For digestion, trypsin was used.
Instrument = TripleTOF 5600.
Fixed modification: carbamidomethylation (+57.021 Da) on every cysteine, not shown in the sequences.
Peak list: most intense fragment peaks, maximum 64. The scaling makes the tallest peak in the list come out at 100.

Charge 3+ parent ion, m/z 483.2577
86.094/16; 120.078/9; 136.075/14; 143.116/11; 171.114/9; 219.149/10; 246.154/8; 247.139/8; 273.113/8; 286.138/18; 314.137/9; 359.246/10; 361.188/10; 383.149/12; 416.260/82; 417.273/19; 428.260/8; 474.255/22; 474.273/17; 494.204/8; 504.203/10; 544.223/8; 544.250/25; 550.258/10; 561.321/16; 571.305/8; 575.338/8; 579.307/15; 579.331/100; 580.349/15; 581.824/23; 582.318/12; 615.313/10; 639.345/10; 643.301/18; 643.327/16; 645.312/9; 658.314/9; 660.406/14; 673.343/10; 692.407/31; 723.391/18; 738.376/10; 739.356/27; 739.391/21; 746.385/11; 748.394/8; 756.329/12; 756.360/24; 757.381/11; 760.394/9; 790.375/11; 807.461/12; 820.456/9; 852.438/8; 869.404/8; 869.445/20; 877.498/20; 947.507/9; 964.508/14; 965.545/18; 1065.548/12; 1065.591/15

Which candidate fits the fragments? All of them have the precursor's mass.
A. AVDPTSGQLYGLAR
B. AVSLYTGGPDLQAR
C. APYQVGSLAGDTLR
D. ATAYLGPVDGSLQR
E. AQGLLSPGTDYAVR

Choice A (AVDPTSGQLYGLAR). Counting the matched b and y ions gives 14 for A, 2 for B, 0 for C, 1 for D and 0 for E.

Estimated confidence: 99%
Fragment assignments:
imm. L/I 86.094
imm. Y 136.075
a2 143.116
b2 171.114
y2 246.154
b3 286.138
int(DPT) 314.137
y3 359.246
y4 416.260
y9-NH3^2+ 474.255
y5 579.331
y11^2+ 581.824
y6 692.407
b8 756.360
y7 820.456
b9 869.445
y8 877.498
y9-NH3 947.507
y9 964.508
y10 1065.548